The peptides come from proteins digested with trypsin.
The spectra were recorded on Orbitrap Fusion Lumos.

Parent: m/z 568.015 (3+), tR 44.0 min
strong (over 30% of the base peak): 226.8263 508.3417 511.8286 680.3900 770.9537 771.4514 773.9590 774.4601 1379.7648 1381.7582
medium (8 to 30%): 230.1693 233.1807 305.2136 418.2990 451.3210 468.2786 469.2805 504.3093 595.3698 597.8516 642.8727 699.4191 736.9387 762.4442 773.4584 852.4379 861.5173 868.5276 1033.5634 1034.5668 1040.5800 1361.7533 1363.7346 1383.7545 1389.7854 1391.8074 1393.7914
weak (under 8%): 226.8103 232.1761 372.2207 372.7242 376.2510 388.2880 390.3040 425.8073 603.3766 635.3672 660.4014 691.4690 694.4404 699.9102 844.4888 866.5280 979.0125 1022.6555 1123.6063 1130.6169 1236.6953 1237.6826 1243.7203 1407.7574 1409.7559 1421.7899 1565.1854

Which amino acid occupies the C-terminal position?
Lysine (K)

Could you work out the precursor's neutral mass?
A neutral mass of 1701.023 Da follows from (m/z − 1.00728) × 3.

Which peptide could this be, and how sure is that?
(+304.21)-LK(+304.21)GDGN(+0.98)GK(+304.21) 95%

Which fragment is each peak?
305.21 → cleaved tag
390.30 → a1
418.30 → b1
425.81 → b2^2
451.32 → y1
508.34 → y2
511.83 → b4^2
597.85 → b6^2
642.87 → y7^2
680.39 → y4
852.44 → y6
1022.66 → b4

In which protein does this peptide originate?
Proline--tRNA ligase (proS, Q6MIW2), residues 99 to 106.

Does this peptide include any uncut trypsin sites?
1 (after K2).